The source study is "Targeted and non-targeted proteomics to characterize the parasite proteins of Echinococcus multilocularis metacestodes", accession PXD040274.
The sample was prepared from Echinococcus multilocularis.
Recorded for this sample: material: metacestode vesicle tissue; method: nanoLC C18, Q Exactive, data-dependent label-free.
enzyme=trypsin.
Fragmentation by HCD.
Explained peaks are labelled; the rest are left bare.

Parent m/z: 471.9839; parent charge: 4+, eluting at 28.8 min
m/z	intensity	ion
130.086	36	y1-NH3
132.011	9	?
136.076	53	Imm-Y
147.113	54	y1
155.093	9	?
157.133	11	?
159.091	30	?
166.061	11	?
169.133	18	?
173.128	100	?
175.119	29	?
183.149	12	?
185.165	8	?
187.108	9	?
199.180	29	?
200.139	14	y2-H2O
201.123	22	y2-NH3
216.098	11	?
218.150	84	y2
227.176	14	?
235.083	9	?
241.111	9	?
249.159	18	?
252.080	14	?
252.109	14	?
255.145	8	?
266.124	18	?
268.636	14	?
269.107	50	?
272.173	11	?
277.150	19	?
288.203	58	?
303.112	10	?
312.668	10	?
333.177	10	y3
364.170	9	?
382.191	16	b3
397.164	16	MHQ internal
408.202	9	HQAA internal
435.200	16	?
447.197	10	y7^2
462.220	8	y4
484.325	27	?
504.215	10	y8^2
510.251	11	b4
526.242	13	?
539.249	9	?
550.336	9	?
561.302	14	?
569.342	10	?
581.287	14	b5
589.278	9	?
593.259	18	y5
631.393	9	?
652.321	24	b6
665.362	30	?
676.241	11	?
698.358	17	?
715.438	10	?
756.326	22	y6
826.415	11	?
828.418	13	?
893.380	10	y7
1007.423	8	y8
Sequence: LMHQAALLNHYMEDAK
Confidence: firm
Elemental formula: C82H129N23O24S2; Monoisotopic mass: 1883.9022 Da; Cleavages seen: 12 of 15; Protein match: thioredoxin-disulfide reductase (NADPH) (EmuJ_000222300, A0A087W1F1); Residues: 129-144; Taxon: Echinococcus multilocularis; Measured neutral mass: 1883.906 Da